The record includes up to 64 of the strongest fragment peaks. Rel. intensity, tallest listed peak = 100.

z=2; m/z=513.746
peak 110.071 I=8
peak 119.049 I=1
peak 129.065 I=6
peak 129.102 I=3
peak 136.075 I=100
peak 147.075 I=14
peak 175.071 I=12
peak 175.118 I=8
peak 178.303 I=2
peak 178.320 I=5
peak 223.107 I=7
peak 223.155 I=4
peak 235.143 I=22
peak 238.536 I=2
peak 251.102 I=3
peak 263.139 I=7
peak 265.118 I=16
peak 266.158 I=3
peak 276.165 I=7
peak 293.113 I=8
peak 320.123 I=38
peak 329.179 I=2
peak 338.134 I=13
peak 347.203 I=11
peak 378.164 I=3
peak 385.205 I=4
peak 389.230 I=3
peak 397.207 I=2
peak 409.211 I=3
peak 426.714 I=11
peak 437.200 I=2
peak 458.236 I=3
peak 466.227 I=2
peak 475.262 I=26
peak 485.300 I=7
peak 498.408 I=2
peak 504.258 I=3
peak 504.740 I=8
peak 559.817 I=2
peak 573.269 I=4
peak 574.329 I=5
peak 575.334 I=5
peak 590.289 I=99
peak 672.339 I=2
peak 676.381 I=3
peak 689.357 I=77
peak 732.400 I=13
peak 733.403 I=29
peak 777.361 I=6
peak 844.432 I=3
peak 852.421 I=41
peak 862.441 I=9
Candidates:
  SSYVDQATR 99%
Modifications: none; Chemical formula: C42H67N13O17; Cleavages seen: 7 of 8; Precursor neutral mass: 1025.477 Da; Residues the ladder does not order: none
Assigned peaks: immonium Y (136.075); a(2) (147.075); b(2) (175.071); y(1) (175.118); int(SY-CO) (223.107); int(YV-CO) (235.143); int(SY) (251.102); int(YV) (263.139); y(2) (276.165); b(3)-H2O (320.123); b(3) (338.134); y(3) (347.203); int(YVD) (378.164); y(7)++ (426.714); b(4) (437.200); y(4)-NH3 (458.236); y(4) (475.262); precursor-H2O++ (504.740); y(5)-NH3 (573.269); y(5) (590.289); y(6) (689.357); y(7) (852.421)

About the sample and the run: Organisms in this study: Yarrowia lipolytica and Rhodotorula toruloides. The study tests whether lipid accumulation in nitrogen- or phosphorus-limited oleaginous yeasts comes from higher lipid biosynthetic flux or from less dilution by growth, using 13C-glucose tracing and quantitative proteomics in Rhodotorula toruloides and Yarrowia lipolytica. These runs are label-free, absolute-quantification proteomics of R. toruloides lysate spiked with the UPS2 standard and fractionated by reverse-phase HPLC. Sample details: strain: IFO0880; material: cells; method: label-free data-dependent acquisition, Orbitrap Fusion Lumos. The protease here was trypsin. Fragmentation method: HCD.